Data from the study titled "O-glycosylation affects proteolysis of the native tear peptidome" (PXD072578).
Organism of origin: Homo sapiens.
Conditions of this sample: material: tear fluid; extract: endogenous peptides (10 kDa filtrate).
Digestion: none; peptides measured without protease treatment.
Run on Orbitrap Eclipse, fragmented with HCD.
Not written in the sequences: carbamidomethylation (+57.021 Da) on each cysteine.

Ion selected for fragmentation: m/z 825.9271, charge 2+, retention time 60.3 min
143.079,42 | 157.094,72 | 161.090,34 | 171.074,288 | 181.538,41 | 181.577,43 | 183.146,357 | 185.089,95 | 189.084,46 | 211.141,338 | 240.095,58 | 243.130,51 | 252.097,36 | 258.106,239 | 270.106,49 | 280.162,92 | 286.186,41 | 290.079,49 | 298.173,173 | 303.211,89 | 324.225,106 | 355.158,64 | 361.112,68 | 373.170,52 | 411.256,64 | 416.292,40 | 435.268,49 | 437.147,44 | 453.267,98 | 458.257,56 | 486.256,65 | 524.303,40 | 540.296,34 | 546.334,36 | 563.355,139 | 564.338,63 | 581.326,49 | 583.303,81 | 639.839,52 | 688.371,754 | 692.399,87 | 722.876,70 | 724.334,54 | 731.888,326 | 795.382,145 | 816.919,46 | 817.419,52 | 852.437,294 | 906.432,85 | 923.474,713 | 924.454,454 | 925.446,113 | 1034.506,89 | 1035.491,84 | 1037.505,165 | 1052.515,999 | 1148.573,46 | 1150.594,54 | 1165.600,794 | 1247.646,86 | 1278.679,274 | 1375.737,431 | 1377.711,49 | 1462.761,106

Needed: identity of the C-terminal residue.
Lysine, K.

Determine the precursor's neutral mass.
1649.840 Da. Working: subtract the proton mass 1.00728 from the m/z, then multiply by 2.

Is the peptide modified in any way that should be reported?
No, there is none to report.

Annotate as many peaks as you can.
a2 161.090 | b2-18 171.074 | internal SP 185.089 | b2 189.084 | internal PL 211.141 | b3-18 258.106 | internal SPL-18 280.162 | y2-17 286.186 | internal CE 290.079 | internal SPL 298.173 | y2 303.211 | internal PLL 324.225 | b4-18 355.158 | b4 373.170 | internal SPLL 411.256 | y3 416.292 | internal CEF 437.147 | internal PLLE 453.267 | a5 458.257 | b5 486.256 | internal PLLEA 524.303 | y4-17 546.334 | b6-18 581.326 | y9^2+ 583.303 | y10^2+ 639.839 | y11^2+ 688.371 | y5 692.399 | y12-18^2+ 722.876 | y12^2+ 731.888 | prec-18^2+ 816.919 | prec-17^2+ 817.419 | y6 852.437 | y7 923.474 | y8-18 1034.506 | y8-17 1035.491 | y8 1052.515 | y9-17 1148.573 | y9 1165.600 | y10 1278.679 | y11 1375.737 | y12 1462.761

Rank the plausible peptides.
STSPLLEACEFLRK
ID confidence: 0.99

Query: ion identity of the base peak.
At m/z 1052.515 the ion is y8, which denotes the last 8 residues (EACEFLRK), charge 1+.

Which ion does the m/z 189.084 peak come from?
The peak at m/z 189.084 is b2: the first 2 residues (ST), charge 1+.

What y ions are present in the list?
y2, y3, y5, y6, y7, y8, y9, y10, y11 and y12.

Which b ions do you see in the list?
b2, b4 and b5.